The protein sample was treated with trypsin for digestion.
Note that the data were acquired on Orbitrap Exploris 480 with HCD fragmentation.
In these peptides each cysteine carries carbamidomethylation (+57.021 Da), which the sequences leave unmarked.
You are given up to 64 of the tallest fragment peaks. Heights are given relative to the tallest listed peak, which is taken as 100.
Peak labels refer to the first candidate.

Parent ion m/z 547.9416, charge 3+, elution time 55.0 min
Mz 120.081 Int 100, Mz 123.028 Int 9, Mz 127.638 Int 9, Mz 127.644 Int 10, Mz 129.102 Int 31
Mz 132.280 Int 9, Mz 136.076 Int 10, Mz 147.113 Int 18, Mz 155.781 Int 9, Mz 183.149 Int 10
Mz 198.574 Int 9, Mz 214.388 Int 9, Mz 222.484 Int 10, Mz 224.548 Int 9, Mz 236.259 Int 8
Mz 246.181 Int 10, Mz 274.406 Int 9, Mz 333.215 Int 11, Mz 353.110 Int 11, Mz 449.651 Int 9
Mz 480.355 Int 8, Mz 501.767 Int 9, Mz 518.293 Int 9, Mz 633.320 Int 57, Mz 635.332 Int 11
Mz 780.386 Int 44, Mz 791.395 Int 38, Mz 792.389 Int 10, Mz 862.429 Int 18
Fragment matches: 147.113 [y1 +K], 246.181 [y2 +V], 333.215 [y3 +S], 518.293 [y5 +NA], 633.320 [y6 +D], 780.386 [y7 +F], 791.395 [b7], 862.429 [b8 +A], 129.102 [y1-H2O], 120.081 [imm F], 136.076 [imm Y]
Peptide candidates:
1) KIVYGDDAFDNASVK	0.99
Modified residues: none
Elemental formula: C73H112N18O25
Share of listed intensity explained: 68%
Precursor neutral mass: 1640.803 Da
Termini: one end was not made by the enzyme
Residues whose order the peaks leave open: K1-D7, N11-A12